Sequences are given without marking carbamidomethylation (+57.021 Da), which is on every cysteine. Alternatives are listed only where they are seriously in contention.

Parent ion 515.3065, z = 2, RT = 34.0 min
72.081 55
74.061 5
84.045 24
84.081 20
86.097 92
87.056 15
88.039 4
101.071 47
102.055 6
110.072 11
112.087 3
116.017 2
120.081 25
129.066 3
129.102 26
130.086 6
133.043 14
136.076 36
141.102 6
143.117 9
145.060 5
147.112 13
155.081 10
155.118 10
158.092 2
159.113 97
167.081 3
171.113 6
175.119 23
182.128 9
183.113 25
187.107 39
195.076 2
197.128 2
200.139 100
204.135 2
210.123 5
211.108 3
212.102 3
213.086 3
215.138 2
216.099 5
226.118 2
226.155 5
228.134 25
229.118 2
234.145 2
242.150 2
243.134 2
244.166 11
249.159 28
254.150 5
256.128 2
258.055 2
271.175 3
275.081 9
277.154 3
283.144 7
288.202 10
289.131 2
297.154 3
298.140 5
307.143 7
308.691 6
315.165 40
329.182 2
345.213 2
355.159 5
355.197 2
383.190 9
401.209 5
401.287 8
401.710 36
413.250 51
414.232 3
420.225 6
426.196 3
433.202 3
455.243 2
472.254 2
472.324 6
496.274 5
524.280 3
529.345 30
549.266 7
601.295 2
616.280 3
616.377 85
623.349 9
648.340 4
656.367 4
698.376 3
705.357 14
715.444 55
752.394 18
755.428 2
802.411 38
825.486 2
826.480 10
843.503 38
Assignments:
- y1, 175.119
- y2, 288.202
- y3, 401.287
- y4, 472.324
- y5, 529.345
- y6, 616.377
- y6^2+, 308.691
- y7, 715.444
- y8, 843.503
- b2, 187.107
- b3, 315.165
- b4, 414.232
- y1-17, 158.092
- y2-17, 271.175
- y8-18, 825.486
- y8-17, 826.480
- y8-18^2+, 413.250
- b3-18, 297.154
- b3-17, 298.140
- a2, 159.113
- int. GA, 129.066
- int. SG, 145.060
- int. SGA, 216.099
- int. GAL, 242.150
- int. SGAL, 329.182
- V immonium, 72.081
- Q-17 immonium, 84.045
- L/I immonium, 86.097
- Q immonium, 101.071
- R-17 immonium, 112.087
Top candidate: SVQVSGALLR
Confidence: almost certain
Modifications: none
Elemental formula: C44H80N14O14
Neutral mass: 1028.598 Da
Likely also present: NIPGVELCK, 2+, precursor 515.27. Ions: y1 147.112, b2 228.134, y2 307.143, y3 420.225, y4 549.266, y5 648.340, y6 705.357, y7 802.411

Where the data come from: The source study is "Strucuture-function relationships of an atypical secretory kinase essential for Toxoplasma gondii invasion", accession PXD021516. The sample was prepared from Toxoplasma gondii GT1. The proteins were cleaved with trypsin. The experiment used Q Exactive Plus as its mass spectrometer.